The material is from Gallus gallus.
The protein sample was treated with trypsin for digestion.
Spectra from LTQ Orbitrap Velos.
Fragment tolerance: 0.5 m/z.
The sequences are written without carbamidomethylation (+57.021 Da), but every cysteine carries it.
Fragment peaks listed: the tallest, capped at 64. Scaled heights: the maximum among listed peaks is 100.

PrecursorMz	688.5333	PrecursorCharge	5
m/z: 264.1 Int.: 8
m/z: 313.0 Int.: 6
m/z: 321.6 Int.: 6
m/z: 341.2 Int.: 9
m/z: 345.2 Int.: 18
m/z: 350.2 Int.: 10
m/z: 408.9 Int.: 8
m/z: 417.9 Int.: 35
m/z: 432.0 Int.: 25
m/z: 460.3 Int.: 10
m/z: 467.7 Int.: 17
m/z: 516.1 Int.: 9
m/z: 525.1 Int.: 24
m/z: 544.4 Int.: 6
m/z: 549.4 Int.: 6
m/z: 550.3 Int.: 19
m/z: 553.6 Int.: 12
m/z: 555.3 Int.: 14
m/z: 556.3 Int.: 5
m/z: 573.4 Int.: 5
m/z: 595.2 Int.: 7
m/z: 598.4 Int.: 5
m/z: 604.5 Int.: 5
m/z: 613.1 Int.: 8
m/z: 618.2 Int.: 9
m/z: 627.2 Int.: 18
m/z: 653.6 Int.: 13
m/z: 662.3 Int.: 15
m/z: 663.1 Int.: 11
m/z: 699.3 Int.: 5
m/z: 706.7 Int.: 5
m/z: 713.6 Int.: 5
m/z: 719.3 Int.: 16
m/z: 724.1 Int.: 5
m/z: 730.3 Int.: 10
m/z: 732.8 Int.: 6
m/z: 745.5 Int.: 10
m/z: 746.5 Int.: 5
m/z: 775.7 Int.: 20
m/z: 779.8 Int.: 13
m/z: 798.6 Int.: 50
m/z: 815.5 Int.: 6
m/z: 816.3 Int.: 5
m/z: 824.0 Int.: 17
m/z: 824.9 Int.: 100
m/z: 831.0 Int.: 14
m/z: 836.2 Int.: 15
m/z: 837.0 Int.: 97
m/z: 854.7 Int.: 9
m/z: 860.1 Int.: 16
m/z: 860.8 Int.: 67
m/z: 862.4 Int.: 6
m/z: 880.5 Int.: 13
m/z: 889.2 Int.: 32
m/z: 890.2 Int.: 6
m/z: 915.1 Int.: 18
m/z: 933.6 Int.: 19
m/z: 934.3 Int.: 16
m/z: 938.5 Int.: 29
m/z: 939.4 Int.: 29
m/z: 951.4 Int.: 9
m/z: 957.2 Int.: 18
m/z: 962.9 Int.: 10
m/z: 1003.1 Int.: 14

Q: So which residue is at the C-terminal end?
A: R, that is, arginine.

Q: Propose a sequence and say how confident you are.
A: (pyro)-QFCHSGYANGFALKVEPSQFGRDDTALNGIR, 98%

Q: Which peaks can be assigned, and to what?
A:
345.2  y3
467.7  b8^2
555.3  y5-NH3 or b15^3
775.7  y14^2
860.8  b23^3
934.3  b8

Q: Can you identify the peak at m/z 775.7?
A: What appears at m/z 775.7 is y14^2, namely the last 14 residues (SQFGRDDTALNGIR), charge 2+.

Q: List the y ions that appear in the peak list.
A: y3 and y14.